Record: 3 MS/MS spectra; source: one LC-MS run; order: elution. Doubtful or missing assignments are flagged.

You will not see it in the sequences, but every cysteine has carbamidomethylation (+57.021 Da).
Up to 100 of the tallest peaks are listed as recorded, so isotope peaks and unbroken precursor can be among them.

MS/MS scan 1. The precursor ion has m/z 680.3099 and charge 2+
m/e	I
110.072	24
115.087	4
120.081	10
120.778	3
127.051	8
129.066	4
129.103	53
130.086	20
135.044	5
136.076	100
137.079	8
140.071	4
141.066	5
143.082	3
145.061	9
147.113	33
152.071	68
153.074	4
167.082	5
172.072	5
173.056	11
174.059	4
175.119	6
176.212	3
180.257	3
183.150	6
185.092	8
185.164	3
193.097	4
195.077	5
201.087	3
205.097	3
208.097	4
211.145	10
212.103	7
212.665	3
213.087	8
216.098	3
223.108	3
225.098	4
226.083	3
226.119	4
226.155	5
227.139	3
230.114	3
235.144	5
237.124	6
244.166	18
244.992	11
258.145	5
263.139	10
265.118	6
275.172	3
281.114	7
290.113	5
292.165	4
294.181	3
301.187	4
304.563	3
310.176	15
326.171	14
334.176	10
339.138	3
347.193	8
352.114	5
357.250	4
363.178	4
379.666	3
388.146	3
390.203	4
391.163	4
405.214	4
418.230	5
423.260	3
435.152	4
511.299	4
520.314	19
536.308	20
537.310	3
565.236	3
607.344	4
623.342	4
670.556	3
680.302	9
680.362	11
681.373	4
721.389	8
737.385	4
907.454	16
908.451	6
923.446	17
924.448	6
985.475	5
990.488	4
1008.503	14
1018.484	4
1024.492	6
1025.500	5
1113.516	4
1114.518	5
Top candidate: no reliable match
Precursor neutral mass: 1358.605 Da

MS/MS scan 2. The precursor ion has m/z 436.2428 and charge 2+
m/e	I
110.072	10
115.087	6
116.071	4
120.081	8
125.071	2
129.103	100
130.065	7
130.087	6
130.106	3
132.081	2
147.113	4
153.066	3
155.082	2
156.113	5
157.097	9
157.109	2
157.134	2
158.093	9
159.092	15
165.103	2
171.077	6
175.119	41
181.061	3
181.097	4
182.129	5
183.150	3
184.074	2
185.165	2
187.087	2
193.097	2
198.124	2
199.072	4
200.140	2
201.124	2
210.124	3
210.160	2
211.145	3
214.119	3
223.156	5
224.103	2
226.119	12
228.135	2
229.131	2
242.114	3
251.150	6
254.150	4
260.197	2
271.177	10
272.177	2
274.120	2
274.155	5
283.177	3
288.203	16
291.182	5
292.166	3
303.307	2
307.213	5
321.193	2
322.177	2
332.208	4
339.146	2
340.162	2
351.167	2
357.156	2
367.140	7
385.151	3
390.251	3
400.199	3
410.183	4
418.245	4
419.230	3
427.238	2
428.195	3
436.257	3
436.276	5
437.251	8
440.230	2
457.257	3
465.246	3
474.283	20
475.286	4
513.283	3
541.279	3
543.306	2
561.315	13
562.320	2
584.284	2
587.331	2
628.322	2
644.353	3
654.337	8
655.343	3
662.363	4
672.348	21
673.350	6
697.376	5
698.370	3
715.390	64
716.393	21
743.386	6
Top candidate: GVAT[-18.0106]SWLR - good
Elemental formula: C40H62N12O10
Calculated mass: 870.4712 Da
Precursor neutral mass: 870.471 Da
Peaks accounted for: a2 129.103 | a2 13C 130.106 | int T[-18.0106]S-H2O 153.066 | int AT[-18.0106] 155.082 | b2 157.097 | y1-H2O 157.109 | y1-NH3 158.093 | immonium W 159.092 | int T[-18.0106]S 171.077 | y1 175.119 | a3 200.140 | b3-H2O 210.124 | int AT[-18.0106]S-H2O 224.103 | b3 228.135 | int AT[-18.0106]S 242.114 | int VAT[-18.0106] 254.150 | y2-NH3 271.177 | int SW 274.120 | y2 288.203 | int T[-18.0106]SW-H2O 339.146 | int T[-18.0106]SW 357.156 | precursor-H2O++ 427.238 | int AT[-18.0106]SW 428.195 | y3-NH3 457.257 | y3 474.283 | y3 13C 475.286 | y4-H2O 543.306 | y4 561.315 | y4 13C 562.320 | b6 584.284 | y5 644.353 | y6-NH3 698.370 | y6 715.390 | y6 13C 716.393

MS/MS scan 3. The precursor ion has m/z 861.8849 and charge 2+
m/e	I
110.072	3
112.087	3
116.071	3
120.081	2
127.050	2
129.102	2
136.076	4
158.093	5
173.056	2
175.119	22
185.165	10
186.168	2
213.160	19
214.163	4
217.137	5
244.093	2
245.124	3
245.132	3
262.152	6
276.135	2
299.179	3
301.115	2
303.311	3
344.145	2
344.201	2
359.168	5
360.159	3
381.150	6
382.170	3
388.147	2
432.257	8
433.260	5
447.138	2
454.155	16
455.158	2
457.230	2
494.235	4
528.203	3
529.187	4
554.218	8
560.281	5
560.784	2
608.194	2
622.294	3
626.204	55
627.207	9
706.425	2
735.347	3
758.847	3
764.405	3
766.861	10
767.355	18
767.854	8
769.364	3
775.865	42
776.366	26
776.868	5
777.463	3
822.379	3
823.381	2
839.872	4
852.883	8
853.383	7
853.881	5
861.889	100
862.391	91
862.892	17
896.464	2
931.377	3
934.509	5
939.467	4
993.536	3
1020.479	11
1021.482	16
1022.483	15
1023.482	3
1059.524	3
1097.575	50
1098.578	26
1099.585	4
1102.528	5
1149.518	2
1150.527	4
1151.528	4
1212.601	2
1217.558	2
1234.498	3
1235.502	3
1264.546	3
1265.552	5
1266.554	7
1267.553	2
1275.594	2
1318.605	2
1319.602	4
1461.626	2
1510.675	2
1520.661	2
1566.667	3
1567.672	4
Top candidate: GDQSTDYGIFQINSR with a sodium ion in place of a proton (+21.982 Da); the site is not settled - good
Precursor neutral mass: 1721.755 Da
Peaks accounted for: immonium R-NH3 112.087 | immonium F 120.081 | immonium Y 136.076 | y1-NH3 158.093 | b2 173.056 | y1 175.119 | int DQ 244.093 | y2-NH3 245.124 | y2 262.152 | int FQ 276.135 | b3 301.115 | y3-NH3 359.168 | b4 388.147 | int QSTD[+21.9819] 454.155 | int QSTD[+21.9819] 13C 455.158 | b6-H2O 608.194 | b6 626.204 | b6 13C 627.207 | y6 764.405 | y13-H2O++ 766.861 | y13-NH3++ 767.355 | y13-NH3++ 13C 767.854 | y13++ 775.865 | y13++ 13C 776.366 | y13++ 13C2 776.868 | precursor-H2O++ 852.883 | precursor-H2O++ 13C 853.383 | precursor-H2O++ 13C2 853.881 | precursor++ 861.889 | precursor++ 13C 862.391 | precursor++ 13C2 862.892 | y8 934.509 | y9 1097.575 | y9 13C 1098.578 | y9 13C2 1099.585 | y10-NH3 1217.558 | b11 1234.498 | b11 13C 1235.502 | y11-NH3 1318.605 | b13 1461.626

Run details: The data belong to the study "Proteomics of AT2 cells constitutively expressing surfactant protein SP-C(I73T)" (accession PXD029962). Taxonomy: Mus musculus. Conditions of this sample: strain: C57BL/6J; material: isolated lung alveolar type 2 cells; genotype: Sftpc I73T knock-in (I73T/CreERT). The peptides result from digestion with trypsin. MS/MS on Q Exactive HF, fragmentation by HCD.